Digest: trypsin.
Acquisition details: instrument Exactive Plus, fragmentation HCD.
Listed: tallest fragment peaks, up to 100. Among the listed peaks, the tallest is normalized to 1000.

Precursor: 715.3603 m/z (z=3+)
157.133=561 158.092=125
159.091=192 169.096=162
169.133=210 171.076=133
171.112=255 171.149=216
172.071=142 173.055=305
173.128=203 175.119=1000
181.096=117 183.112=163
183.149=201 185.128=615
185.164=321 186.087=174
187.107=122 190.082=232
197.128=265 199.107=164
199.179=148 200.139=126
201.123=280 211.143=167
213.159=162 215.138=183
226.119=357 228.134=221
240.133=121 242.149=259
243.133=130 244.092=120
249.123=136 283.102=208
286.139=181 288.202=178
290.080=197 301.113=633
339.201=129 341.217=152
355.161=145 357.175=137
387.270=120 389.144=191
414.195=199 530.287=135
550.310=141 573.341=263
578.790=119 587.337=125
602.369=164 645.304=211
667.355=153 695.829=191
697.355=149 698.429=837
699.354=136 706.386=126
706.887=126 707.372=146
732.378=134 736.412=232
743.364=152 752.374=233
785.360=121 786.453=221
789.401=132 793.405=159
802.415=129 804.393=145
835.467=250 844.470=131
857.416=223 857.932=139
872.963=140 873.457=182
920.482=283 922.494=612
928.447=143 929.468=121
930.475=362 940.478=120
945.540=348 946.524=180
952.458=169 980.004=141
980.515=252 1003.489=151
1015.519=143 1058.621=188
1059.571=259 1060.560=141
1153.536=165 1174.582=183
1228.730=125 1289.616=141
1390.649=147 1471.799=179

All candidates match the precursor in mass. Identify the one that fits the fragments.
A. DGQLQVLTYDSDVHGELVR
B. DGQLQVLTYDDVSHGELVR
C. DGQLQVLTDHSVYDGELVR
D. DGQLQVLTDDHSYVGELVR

Candidate D, DGQLQVLTDDHSYVGELVR. Compare the matched b and y ions: 12 for A, 12 for B, 13 for C and 16 for D.

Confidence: 0.99
Fragment assignments: 158.092 [y1-NH3]; 173.055 [b2]; 175.119 [y1]; 283.102 [b3-H2O]; 286.139 [internal VGE]; 301.113 [b3]; 341.217 [internal LQV]; 387.270 [y3]; 414.195 [b4]; 530.287 [y9++]; 573.341 [y5]; 578.790 [y10-H2O++]; 645.304 [y11++]; 695.829 [y12++]; 736.412 [b7-H2O]; 743.364 [y13-H2O++]; 752.374 [y13++]; 793.405 [y14-NH3++]; 835.467 [y7]; 857.416 [y15-NH3++]; 922.494 [y8]; 952.458 [b9-H2O]; 1059.571 [y9]; 1174.582 [y10]; 1289.616 [y11]; 1390.649 [y12]